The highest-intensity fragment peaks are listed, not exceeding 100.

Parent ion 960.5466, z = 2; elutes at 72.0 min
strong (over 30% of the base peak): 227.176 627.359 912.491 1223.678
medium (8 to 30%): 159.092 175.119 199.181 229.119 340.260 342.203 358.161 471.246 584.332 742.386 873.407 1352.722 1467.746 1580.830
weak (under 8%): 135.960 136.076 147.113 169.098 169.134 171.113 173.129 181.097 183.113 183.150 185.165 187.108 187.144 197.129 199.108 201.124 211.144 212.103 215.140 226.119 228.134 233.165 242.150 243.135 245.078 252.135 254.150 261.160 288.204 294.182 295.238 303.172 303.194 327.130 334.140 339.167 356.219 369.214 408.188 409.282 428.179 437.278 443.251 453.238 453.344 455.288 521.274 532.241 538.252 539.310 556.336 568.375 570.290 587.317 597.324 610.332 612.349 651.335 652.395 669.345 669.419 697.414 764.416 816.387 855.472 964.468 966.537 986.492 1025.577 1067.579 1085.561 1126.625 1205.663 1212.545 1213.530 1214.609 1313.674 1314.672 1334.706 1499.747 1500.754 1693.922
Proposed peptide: ILILDEPTIGLDPNQIR
Confidence: 99%
Competing matches: none
Elemental formula: C86H146N22O27
Explained intensity: 75%
Cleavages seen: 13 of 16
Residues whose order the peaks leave open: P13-Q15
Peak annotations:
int. IG: 171.113
y1: 175.119
int. PT-H2O: 181.097
int. TI-CO: 187.144
int. TI-H2O: 197.129
int. PT: 199.108
a2: 199.181
int. LD-CO: 201.124
int. PN: 212.103
int. TI: 215.140
b2: 227.176
int. LD: 229.119
int. QI: 242.150
int. DE: 245.078
y2: 288.204
int. DPN: 327.130
b3: 340.260
int. ILD: 342.203
int. LDE: 358.161
int. PTIG: 369.214
b4: 453.344
int. LILD: 455.288
int. ILDE: 471.246
b5: 568.375
int. PTIGLD: 597.324
y5-NH3: 610.332
y11++: 612.349
y5: 627.359
a6: 669.419
b6: 697.414
y6: 742.386
y7: 855.472
y8: 912.491
y9: 1025.577
y10: 1126.625
y11-H2O: 1205.663
y11: 1223.678
y12-H2O: 1334.706
y12: 1352.722
y13: 1467.746
y14: 1580.830
y15: 1693.922

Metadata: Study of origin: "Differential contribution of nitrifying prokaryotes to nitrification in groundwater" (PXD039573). Groundwater filtered on 0.2 µm filters; phenol-chloroform protein extraction, SDS-PAGE, in-gel trypsin digestion; nanoLC-MS/MS on Q Exactive HF with TriVersa NanoMate chip coupling; search against metagenome-assembled genome proteins. Sample details: material: groundwater filter biomass (0.2 µm); setting: karstic carbonate rock aquifer groundwater; extract: phenol-chloroform protein extract, in-gel tryptic digest. The proteins underwent trypsin digestion. The instrument in this experiment was Q Exactive HF; ions were fragmented by HCD.